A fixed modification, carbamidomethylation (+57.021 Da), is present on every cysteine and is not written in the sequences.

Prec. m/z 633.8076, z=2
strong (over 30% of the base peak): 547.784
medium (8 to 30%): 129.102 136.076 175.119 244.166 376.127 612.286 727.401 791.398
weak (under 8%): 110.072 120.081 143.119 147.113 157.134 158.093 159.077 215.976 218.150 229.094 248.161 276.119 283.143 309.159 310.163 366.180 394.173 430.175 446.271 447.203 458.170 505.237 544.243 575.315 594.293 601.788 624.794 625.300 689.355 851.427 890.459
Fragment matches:
m/z 120.081: Imm-F
m/z 158.093: y1-NH3
m/z 159.077: int. SA
m/z 175.119: y1
m/z 446.271: y4
m/z 547.784: y9^2
m/z 575.315: y5
m/z 625.300: p-NH3^2
m/z 851.427: y7
Interpretation: GDSRFEELSAR
Posterior probability: 99%
Alternative assignments: none close
Mods: none | Theoretical neutral mass: 1265.6000 Da | Mass error: +0.5 ppm | From protein: Uncharacterized protein (Esi_0417_0002, D7G0Q4) | Residues whose order the peaks leave open: G1-D2, S3-R4, F5-E6, L8-A10

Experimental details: The material is from Ectocarpus siliculosus. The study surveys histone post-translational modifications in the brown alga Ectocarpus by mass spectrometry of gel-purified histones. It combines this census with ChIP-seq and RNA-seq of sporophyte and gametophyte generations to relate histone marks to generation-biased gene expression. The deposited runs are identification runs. Conditions of this sample: strain: Ec32; material: histones from isolated nuclei; extract: acid-extracted histones, SDS-PAGE gel band, protease digest. Enzyme: trypsin. The mass spectrometer used was Q Exactive HF-X, with HCD as the fragmentation method.